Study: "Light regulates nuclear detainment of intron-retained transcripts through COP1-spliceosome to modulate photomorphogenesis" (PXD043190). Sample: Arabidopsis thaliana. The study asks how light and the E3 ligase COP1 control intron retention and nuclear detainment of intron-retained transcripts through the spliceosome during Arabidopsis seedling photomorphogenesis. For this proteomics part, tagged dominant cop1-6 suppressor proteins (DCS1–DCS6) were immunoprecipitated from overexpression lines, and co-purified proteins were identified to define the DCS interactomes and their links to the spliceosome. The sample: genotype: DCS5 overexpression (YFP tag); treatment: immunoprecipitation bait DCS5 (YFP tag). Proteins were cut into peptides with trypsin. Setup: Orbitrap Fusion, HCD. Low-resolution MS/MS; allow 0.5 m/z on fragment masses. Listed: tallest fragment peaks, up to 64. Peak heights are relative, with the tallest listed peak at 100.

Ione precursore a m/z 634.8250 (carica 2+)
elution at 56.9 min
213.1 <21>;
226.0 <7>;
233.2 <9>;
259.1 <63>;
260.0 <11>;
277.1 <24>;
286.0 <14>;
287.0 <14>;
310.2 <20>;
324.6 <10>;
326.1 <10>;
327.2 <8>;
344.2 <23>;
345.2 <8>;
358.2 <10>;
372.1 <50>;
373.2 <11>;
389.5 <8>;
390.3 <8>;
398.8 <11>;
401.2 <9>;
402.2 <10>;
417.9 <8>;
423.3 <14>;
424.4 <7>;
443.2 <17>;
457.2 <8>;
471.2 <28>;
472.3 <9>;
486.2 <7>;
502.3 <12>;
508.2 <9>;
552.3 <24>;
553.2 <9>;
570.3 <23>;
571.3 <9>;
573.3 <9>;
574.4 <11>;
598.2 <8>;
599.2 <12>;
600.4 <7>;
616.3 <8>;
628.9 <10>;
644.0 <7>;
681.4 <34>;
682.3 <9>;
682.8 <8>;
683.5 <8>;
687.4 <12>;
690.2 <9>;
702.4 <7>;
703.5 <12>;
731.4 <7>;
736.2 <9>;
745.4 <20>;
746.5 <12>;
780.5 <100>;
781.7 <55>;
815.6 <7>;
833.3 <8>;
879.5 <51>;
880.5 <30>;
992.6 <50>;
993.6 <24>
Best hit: EM[Oxidation]LVVEELYK
Match probability: 0.99
Could also be: -
Share of listed intensity explained: 59%; Order not shown by the fragments: E1-M2, Y9-K10
Peak annotations: 780.5 (y6), 259.1 (b2-H2O), 781.7 (y6 isotope), 879.5 (y7), 372.1 (b3-H2O), 992.6 (y8), 681.4 (y5), 880.5 (y7 isotope), 471.2 (b4-H2O), 552.3 (y4), 277.1 (b2), 993.6 (y8 isotope), 570.3 (b5-H2O or y9++), 310.2 (y2), 423.3 (y3), 373.2 (b3-H2O isotope), 682.3 (y5 isotope), 472.3 (b4-H2O isotope), 553.2 (y4 isotope), 390.3 (b3)